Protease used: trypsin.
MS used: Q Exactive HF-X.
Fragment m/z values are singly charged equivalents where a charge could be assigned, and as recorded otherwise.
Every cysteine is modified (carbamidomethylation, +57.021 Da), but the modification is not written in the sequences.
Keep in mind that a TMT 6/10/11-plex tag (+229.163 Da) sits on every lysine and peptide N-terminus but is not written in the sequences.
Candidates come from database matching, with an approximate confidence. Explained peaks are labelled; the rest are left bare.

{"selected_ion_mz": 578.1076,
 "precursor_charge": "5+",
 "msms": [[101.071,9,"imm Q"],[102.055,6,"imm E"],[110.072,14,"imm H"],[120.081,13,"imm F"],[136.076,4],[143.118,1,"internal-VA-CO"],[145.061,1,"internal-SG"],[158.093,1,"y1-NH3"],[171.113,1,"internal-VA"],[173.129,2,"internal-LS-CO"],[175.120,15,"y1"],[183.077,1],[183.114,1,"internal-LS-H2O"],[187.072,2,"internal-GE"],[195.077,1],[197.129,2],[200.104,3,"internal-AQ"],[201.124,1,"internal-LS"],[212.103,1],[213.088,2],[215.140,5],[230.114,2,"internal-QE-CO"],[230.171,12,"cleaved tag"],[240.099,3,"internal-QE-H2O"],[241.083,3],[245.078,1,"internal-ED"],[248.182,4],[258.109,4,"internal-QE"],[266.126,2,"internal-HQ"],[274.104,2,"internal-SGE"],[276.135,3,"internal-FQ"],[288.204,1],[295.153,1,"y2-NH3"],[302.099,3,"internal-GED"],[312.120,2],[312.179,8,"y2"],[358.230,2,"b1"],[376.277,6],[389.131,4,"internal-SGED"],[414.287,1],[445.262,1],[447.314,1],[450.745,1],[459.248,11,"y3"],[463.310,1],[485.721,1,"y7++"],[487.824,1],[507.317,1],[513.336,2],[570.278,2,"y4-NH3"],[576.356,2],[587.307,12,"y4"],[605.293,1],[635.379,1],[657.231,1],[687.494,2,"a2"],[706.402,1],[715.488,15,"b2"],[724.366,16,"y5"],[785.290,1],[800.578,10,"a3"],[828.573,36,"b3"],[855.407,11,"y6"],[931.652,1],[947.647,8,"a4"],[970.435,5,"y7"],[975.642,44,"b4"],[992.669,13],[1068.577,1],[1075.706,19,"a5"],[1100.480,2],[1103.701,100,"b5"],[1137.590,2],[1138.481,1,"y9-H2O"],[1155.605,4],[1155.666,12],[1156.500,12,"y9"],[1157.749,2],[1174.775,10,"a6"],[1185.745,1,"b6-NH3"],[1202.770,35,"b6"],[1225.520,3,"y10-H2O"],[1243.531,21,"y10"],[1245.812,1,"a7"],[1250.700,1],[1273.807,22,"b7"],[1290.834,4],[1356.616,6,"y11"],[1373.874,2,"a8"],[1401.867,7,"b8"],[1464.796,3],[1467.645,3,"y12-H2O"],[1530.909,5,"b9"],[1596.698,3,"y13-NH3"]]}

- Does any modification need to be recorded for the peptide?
  The answer is no.

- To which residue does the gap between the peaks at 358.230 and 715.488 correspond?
  Delta = 357.258; match: lysine (K) with a TMT 6/10/11-plex tag (residue mass 357.258).

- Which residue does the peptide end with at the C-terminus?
  That is arginine (R).

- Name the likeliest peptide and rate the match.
  1. QKIFQVAQELSGEDMHQFHR - 99%

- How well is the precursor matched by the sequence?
  Theoretical m/z = 578.1075, thus error = +0.1 ppm.